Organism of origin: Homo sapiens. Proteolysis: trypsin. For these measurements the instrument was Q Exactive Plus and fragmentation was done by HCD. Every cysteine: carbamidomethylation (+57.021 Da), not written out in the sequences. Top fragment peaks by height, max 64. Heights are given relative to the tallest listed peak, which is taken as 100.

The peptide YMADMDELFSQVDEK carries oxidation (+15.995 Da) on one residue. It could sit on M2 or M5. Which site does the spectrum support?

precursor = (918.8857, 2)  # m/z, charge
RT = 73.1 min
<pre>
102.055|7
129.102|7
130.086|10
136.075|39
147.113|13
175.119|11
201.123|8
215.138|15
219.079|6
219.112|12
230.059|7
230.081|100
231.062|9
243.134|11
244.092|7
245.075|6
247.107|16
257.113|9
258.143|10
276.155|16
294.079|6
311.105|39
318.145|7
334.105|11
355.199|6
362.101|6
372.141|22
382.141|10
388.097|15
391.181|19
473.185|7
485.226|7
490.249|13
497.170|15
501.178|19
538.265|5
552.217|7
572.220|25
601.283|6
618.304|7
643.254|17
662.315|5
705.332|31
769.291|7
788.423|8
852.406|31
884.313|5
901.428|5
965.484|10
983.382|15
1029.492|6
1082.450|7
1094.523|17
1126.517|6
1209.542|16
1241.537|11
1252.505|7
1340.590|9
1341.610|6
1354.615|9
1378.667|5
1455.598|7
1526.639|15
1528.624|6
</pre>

So it is M2: YM[+15.9949]ADMDELFSQVDEK. ion(s): b2 at 311.105, b4 at 497.170 and y13 at 1526.639 | fits: M2 | does not fit: M5.

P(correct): 99%
Peak assignments: {"102.055": "immonium E", "129.102": "y1-H2O", "130.086": "y1-NH3", "136.075": "immonium Y", "147.113": "y1", "247.107": "b2-CH4SO", "258.143": "y2-H2O", "276.155": "y2", "311.105": "b2", "318.145": "b3-CH4SO", "334.105": "int. M[+15.9949]AD", "362.101": "int. DMD", "382.141": "b3", "391.181": "y3", "490.249": "y4", "497.170": "b4", "601.283": "y5-NH3", "618.304": "y5", "705.332": "y6", "852.406": "y7", "965.484": "y8", "1094.523": "y9", "1209.542": "y10", "1340.590": "y11", "1526.639": "y13"}